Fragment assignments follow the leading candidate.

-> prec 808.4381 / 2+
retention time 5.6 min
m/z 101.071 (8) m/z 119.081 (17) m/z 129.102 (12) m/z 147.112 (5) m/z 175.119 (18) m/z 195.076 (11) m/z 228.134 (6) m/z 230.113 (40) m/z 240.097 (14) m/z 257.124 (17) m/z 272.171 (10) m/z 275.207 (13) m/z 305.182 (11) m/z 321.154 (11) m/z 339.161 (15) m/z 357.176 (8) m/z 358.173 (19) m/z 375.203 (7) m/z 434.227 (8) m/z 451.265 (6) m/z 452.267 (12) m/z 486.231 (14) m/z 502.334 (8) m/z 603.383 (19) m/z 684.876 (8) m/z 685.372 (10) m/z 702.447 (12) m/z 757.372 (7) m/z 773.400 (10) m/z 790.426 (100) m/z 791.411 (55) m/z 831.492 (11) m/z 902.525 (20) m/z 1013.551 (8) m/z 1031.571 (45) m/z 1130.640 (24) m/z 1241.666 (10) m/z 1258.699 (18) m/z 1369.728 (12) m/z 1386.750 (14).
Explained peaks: immonium Q 101.071 | y1-H2O 129.102 | y1 147.112 | internal-QV 228.134 | b2 230.113 | internal-QQ 257.124 | y2 275.207 | internal-QVE 357.176 | b3 358.173 | b4 486.231 | y4 502.334 | y5 603.383 | y12-H2O 2+ 684.876 | y12-NH3 2+ 685.372 | y6 702.447 | y7 831.492 | y8 902.525 | y9-H2O 1013.551 | y9 1031.571 | y10 1130.640 | y11-NH3 1241.666 | y11 1258.699 | y12-NH3 1369.728 | y12 1386.750
First choice: TQQQVEAEVTNIKK, probability 0.99
Modified residues: none
Precursor error: +2.4 ppm
Intensity explained: 54%
Bond coverage: 11 of 13
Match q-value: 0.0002
Neutral mass: 1614.862 Da
Order not shown by the fragments: T1-Q2, N11-I12

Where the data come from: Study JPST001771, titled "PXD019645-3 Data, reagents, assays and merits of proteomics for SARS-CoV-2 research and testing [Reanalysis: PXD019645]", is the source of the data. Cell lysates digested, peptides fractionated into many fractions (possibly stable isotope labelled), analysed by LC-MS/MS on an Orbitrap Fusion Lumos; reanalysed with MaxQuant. Conditions of this sample: material: cells. Cleaved with trypsin. Source instrument: Orbitrap Fusion Lumos.